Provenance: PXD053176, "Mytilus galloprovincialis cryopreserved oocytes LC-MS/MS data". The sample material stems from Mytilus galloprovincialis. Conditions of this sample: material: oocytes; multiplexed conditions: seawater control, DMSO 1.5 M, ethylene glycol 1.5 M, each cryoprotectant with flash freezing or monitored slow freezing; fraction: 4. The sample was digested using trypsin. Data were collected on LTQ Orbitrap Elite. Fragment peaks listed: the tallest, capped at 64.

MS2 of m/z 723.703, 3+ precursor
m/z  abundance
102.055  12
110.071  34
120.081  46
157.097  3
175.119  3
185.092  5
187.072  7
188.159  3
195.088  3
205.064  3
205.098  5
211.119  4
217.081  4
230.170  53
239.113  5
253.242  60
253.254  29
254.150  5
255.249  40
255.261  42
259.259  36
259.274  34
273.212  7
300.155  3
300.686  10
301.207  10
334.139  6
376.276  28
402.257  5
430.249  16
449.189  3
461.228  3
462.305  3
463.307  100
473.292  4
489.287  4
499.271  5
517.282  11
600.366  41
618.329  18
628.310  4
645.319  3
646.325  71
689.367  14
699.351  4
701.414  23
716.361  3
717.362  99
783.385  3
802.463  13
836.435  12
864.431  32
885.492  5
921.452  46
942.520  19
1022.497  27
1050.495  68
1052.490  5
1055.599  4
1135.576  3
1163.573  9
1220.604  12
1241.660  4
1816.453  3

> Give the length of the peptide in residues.
Peptide length = 16 residues.

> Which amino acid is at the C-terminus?
Lysine (K).

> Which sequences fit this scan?
[+229.1629]-AESEAFGELGM[+15.9949]TTHSK[+229.1629], 99%

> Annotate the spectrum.
imm E 102.055, imm H 110.071, imm F 120.081, GE internal 187.072, GM[+15.9949] internal 205.064, FG internal 205.098, TH-CO internal 211.119, ES internal 217.081, tag ion 230.170, TH internal 239.113, a1+ 273.212, GEL internal 300.155, y3++ 300.686, b1+ 301.207, FGE internal 334.139, y1+ 376.276, a2+ 402.257, b2+ 430.249, y2+ 463.307, a3+ 489.287, b3-H2O+ 499.271, b3+ 517.282, y3+ 600.366, a4+ 618.329, b4-H2O+ 628.310, b4+ 646.325, a5+ 689.367, b5-H2O+ 699.351, y4+ 701.414, b5+ 717.362, y5+ 802.463, a6+ 836.435, b6+ 864.431, b7+ 921.452, y7-CH4SO+ 942.520, a8+ 1022.497, b8+ 1050.495, y8-CH4SO+ 1055.599, a9+ 1135.576, b9+ 1163.573, b10+ 1220.604, y10-CH4SO+ 1241.660

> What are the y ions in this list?
y1, y2, y3, y4 and y5.

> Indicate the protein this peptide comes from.
Trifunctional enzyme subunit alpha, mitochondrial (MGAL_10B033388, A0A8B6CMG1), residues 323 to 338.

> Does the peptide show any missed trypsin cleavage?
No site was missed.

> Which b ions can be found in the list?
b1, b2, b3, b4, b5, b6, b7, b8, b9 and b10.